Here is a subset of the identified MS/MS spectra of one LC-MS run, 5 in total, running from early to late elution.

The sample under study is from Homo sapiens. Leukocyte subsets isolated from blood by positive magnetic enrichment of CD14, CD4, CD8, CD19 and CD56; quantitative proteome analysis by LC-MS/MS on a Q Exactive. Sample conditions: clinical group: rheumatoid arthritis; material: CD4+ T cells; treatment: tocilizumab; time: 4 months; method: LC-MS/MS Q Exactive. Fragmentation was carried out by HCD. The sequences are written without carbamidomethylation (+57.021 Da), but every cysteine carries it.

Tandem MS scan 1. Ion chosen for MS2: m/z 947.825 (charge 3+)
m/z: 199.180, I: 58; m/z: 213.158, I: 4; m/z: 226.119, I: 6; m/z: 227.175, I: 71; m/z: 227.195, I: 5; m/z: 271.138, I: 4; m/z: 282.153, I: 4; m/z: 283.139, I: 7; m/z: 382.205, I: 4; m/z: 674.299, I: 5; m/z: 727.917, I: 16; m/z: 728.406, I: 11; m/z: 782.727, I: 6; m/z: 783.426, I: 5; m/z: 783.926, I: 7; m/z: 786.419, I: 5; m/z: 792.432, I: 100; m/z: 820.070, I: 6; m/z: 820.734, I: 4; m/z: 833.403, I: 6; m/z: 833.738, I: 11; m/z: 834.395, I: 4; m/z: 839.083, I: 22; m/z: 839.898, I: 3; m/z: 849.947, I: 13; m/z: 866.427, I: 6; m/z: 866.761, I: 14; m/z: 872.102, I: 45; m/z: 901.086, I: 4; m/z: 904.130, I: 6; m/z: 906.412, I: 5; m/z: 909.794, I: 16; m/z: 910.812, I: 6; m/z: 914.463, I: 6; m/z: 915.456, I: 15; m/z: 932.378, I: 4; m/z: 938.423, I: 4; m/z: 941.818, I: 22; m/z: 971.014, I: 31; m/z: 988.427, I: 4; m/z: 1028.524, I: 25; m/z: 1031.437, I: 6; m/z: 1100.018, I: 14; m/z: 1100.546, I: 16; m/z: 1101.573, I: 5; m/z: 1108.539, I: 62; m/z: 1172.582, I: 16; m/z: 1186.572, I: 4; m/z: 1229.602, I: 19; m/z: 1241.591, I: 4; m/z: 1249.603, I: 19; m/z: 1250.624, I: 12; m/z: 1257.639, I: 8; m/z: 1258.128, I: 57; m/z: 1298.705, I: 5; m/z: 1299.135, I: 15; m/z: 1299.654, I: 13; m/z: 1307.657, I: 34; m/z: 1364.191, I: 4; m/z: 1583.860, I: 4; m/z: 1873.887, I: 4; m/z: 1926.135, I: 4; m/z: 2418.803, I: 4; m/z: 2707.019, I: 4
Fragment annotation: 199.180: a2+, 213.158: LV internal, 227.175: b2+, 271.138: VGN internal, 727.917: y13++, 783.426: y14-H2O++, 783.926: y14-NH3++, 786.419: y7+, 792.432: y14++, 839.083: y22+++, 849.947: y15++, 872.102: y23+++, 909.794: y24+++, 914.463: y16++, 915.456: y8+, 941.818: parent-NH3+++, 971.014: y17++, 1028.524: y18++, 1100.018: y19-NH3++, 1108.539: y19++, 1172.582: y20++, 1229.602: y21++, 1249.603: y22-NH3++, 1258.128: y22++, 1298.705: y12+, 1299.135: y23-NH3++, 1307.657: y23++, 1364.191: y24++, 1583.860: y14+
Leading candidate: ILVGNKCDLEDERVVGKEQGQNLAR with an M+1 precursor
Conf.: fairly confident, 90%
Runners-up: none
Mods: only the fixed ones | Molecular formula: C118H202N38O41S | Bonds covered: 15 of 24 | Precursor neutral mass: 2840.453 Da (M+1 peak) | Order not shown by the fragments: V14-K17, Q19-R25

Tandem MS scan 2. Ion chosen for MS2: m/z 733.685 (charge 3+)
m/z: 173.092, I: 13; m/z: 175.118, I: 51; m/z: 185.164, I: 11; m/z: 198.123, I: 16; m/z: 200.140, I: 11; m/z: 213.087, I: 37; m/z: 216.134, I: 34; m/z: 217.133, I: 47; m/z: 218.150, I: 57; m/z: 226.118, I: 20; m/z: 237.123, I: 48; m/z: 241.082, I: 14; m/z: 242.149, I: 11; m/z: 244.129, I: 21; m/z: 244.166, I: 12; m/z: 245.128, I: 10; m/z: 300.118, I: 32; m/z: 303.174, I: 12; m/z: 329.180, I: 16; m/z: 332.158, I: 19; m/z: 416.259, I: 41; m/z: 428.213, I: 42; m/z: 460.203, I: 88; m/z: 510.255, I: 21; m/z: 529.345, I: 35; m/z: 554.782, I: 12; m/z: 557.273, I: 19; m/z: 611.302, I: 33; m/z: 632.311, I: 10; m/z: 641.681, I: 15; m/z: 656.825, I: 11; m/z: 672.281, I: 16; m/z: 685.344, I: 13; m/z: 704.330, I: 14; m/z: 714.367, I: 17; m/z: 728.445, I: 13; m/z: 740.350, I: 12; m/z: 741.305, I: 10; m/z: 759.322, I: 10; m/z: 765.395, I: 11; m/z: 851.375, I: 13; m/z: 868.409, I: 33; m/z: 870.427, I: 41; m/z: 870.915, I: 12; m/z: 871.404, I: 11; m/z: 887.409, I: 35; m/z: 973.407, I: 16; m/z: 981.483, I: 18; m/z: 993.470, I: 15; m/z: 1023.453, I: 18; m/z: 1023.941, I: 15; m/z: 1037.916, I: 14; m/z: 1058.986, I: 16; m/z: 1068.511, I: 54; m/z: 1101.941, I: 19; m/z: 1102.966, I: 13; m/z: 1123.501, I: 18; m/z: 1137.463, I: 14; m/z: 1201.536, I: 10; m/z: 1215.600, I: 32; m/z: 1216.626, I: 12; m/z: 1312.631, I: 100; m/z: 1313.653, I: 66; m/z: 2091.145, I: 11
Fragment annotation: 173.092: b3++, 200.140: y2-H2O+, 213.087: DP internal, 216.134: a2+, 217.133: PF-CO internal, 218.150: y2+, 226.118: b2-H2O+, 242.149: LQ internal, 244.129: b2+, 245.128: PF internal, 300.118: PDS internal, 329.180: y3-H2O+, 332.158: PFS internal, 428.213: PDSK internal, 460.203: b4+, 510.255: y4+, 611.302: y5+, 656.825: y11++, 672.281: b6+, 740.350: y6+, 741.305: b7-H2O+, 759.322: b7+, 851.375: y7-NH3+, 868.409: y7+, 870.427: y15++, 887.409: b8+, 981.483: y8+, 1068.511: y9+, 1201.536: b11-NH3+, 1215.600: y10+, 1312.631: y11+
Leading candidate: KDTDPDSKPFSLQETYEAK
Conf.: confident, 99%
Runners-up: none
Mods: none | Molecular formula: C96H147N23O36 | Bonds covered: 14 of 18 | Precursor neutral mass: 2198.033 Da | Order not shown by the fragments: K1-D2, P5-D6, Y16-E17, A18-K19

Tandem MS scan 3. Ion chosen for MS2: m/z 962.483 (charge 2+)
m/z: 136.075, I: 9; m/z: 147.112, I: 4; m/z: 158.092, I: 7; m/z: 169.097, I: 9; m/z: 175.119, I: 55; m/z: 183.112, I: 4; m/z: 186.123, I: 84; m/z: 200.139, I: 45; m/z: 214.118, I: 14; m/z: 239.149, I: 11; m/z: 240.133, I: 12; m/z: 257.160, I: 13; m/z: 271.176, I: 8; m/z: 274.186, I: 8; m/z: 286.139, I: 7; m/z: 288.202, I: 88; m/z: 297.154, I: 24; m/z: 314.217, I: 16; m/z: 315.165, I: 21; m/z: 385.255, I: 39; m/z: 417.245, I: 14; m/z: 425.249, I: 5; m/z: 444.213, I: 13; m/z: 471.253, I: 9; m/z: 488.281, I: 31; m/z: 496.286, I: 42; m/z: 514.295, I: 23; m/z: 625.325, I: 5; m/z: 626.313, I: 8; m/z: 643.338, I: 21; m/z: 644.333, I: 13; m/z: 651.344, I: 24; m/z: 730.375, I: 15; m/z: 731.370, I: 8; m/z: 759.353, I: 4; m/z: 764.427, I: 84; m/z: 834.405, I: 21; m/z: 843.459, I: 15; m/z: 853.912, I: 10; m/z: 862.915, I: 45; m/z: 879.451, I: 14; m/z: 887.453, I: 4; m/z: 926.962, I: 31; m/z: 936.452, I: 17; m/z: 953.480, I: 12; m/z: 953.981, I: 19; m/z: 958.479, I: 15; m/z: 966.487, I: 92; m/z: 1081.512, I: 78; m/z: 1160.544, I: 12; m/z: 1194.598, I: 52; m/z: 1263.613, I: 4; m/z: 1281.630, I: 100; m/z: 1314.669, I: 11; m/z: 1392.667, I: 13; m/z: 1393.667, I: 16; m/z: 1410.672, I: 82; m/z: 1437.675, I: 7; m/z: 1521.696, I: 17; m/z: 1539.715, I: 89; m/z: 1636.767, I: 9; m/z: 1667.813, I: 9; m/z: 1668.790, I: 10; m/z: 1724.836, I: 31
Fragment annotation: 136.075: Imm-Y, 158.092: y1-NH3+, 175.119: y1+, 183.112: b2-NH3+, 186.123: KG internal, 200.139: b2+, 239.149: b3-H2O+, 240.133: b3-NH3+, 257.160: b3+, 271.176: y2-NH3+, 288.202: y2+, 297.154: GKE-H2O internal, 314.217: KGK internal, 315.165: GKE internal, 385.255: b4+, 417.245: y3+, 471.253: y4-NH3+, 488.281: y4+, 496.286: b5-H2O+, 514.295: b5+, 625.325: b6-H2O+, 626.313: b6-NH3+, 643.338: b6+, 651.344: y5+, 730.375: b7+, 764.427: y6+, 834.405: y14++, 843.459: b8+, 853.912: y15-H2O++, 862.915: y15++, 879.451: y7+, 926.962: y16++, 953.480: parent-H2O++, 953.981: parent-H2O++ isotope, 958.479: b9+, 966.487: y8+, 1081.512: y9+, 1160.544: b11+, 1194.598: y10+, 1263.613: y11-H2O+, 1281.630: y11+, 1392.667: y12-H2O+, 1393.667: y12-H2O+ isotope, 1410.672: y12+, 1521.696: y13-H2O+, 1539.715: y13+, 1636.767: b15+, 1667.813: y14+, 1724.836: y15+
Leading candidate: AKGKEESLDSDLYAELR
Conf.: confident, 99%
Runners-up: none
Mods: none | Molecular formula: C82H134N22O31 | Bonds covered: 16 of 16 | Precursor neutral mass: 1922.951 Da | Order not shown by the fragments: none

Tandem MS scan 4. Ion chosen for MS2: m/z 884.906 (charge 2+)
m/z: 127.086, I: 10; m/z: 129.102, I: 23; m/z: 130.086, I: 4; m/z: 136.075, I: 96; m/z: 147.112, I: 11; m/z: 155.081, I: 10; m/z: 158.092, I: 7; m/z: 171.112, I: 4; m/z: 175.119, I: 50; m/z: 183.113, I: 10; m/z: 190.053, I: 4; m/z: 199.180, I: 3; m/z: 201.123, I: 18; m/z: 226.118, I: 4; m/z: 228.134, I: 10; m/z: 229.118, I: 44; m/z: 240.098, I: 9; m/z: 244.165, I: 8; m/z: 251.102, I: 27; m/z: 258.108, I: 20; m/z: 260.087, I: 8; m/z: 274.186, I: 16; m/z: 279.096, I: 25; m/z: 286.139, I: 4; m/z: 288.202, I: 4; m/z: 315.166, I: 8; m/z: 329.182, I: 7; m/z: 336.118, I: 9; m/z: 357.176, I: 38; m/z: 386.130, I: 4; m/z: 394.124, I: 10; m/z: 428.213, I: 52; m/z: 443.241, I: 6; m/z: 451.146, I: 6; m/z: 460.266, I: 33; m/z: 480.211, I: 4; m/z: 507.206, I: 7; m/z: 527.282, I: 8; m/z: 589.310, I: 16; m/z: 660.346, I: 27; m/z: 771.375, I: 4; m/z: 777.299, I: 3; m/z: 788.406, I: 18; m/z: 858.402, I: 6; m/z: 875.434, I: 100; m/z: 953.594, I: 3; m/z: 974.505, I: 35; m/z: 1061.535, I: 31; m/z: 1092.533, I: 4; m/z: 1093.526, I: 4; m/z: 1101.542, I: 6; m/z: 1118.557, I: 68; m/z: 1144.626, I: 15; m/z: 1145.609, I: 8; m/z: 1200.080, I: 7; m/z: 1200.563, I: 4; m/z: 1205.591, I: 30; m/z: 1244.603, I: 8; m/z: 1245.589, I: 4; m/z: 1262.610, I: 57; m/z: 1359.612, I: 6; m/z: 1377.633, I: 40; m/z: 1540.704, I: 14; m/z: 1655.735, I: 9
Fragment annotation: 136.075: Imm-Y, 158.092: y1-NH3+, 175.119: y1+, 201.123: a2+, 229.118: b2+, 251.102: DY-CO internal, 260.087: DGS internal, 274.186: y2+, 279.096: DY internal, 315.166: VSQ internal, 336.118: YDG internal, 394.124: DYD internal, 443.241: y3-NH3+, 451.146: DYDG internal, 460.266: y3+, 507.206: b4+, 589.310: y4+, 660.346: y5+, 771.375: y6-NH3+, 777.299: b8-H2O+, 788.406: y6+, 858.402: y7-NH3+, 875.434: y7+, 974.505: y8+, 1061.535: y9+, 1101.542: y10-NH3+, 1118.557: y10+, 1205.591: y11+, 1244.603: y12-H2O+, 1245.589: y12-NH3+, 1262.610: y12+, 1359.612: y13-H2O+, 1377.633: y13+, 1540.704: y14+, 1655.735: y15+
Leading candidate: IDYDGSGSVSQAEWVR
Conf.: confident, 99%
Runners-up: none
Mods: none | Molecular formula: C76H113N21O28 | Bonds covered: 15 of 15 | Precursor neutral mass: 1767.797 Da | Order not shown by the fragments: none

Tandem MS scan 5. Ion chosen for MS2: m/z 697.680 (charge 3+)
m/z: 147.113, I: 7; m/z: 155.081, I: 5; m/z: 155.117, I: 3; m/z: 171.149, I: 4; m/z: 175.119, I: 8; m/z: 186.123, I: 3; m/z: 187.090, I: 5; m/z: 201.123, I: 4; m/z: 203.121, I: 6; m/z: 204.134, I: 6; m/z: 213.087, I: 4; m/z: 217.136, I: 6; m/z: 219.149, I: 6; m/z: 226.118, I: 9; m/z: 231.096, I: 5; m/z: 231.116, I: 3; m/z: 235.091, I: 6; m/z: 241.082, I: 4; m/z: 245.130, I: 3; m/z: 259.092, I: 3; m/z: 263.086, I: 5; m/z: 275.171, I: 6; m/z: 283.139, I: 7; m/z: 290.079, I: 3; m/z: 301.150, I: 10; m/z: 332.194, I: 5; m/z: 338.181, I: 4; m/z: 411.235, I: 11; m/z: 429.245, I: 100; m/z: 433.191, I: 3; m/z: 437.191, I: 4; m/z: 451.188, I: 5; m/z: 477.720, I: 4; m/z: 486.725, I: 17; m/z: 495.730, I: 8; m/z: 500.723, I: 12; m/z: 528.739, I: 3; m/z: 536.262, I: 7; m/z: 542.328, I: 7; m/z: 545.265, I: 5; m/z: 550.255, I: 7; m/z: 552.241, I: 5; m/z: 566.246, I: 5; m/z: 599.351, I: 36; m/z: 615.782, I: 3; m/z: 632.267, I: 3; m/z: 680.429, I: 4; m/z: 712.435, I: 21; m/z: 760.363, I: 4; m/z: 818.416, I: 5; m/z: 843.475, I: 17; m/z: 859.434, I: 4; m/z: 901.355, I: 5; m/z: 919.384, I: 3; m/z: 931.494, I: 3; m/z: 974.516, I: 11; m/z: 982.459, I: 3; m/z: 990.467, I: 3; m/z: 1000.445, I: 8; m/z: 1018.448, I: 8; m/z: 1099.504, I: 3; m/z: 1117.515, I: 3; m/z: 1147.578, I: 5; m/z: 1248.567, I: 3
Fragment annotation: 147.113: y1+, 155.081: PG internal, 186.123: y2-H2O+, 203.121: VM-CO internal, 204.134: y2+, 217.136: MI-CO internal, 226.118: PGA internal, 231.096: a2+, 231.116: VM internal, 235.091: MM-CO internal, 241.082: b2-H2O+, 245.130: MI internal, 259.092: b2+, 263.086: MM internal, 275.171: y3+, 283.139: PGAG internal, 290.079: CE internal, 332.194: y4+, 429.245: y5+, 433.191: MMIG internal, 451.188: b7-H2O++, 500.723: b8-H2O++, 542.328: y6+, 550.255: b9-H2O++, 599.351: y7+, 615.782: b10-H2O++, 712.435: y8+, 843.475: y9+, 919.384: b7+, 974.516: y10+, 1000.445: b8-H2O+, 1018.448: b8+, 1099.504: b9-H2O+, 1117.515: b9+, 1248.567: b10+
Leading candidate: EEKKDCEVVMMIGLPGAGK
Conf.: confident, 99%
Runners-up: none
Mods: only the fixed ones | Molecular formula: C88H151N23O29S3 | Bonds covered: 13 of 18 | Precursor neutral mass: 2090.018 Da | Order not shown by the fragments: K3-E7